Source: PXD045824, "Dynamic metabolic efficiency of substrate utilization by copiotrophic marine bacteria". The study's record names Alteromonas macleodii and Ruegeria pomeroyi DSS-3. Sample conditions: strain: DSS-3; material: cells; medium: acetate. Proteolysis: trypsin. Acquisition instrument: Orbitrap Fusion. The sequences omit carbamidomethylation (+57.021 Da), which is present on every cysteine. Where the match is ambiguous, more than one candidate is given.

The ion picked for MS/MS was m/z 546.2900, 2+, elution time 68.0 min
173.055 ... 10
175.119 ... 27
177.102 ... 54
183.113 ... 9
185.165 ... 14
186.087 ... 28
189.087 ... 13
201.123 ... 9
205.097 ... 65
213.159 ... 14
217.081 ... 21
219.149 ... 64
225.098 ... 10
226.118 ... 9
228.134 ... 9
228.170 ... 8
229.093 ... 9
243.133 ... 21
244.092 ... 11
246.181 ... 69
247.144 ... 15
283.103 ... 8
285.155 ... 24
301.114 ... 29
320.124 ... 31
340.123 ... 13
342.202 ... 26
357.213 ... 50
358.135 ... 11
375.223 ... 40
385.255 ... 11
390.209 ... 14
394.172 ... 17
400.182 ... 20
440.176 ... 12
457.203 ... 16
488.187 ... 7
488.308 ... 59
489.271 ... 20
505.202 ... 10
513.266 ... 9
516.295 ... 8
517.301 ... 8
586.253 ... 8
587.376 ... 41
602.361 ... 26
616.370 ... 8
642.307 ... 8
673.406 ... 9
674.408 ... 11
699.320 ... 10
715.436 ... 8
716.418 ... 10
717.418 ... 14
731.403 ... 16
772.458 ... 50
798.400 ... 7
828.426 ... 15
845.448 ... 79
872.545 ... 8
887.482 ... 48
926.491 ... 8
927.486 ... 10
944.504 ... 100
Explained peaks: y2 at 246.181; y3 at 375.223; y4 at 488.308; y5 at 587.376; y6 at 715.436; y7 at 772.458; y8 at 887.482; y9 at 944.504; b2 at 205.097; b3 at 320.124; b5 at 505.202; y2-H2O at 228.170; y3-H2O at 357.213; y9-H2O at 926.491; a2 at 177.102; int. GD at 173.055; int. VI-CO at 185.165; int. GQ at 186.087; int. VI at 213.159; int. QV at 228.134; int. IE at 243.133; int. GQV at 285.155; int. DGQ at 301.114; int. VIE at 342.202; int. GDGQ at 358.135; int. DGQV at 400.182
Top candidate: FGDGQVIEVK
Reliability: 0.99
Modifications: none
Elemental formula: C49H78N12O16
Theoretical neutral mass: 1090.5659 Da
Error: -0.4 ppm
Bond coverage: 8 of 9
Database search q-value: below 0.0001
Source protein: ABC transporter, ATP-binding protein (SPO1495, Q5LTB9)
Taxon: Ruegeria pomeroyi
Looks chimeric with: FVNELVNTR [z=2] - y1 at 175.119; b2 at 247.144; y3 at 390.209; y5 at 602.361; y6 at 731.403; y7 at 845.448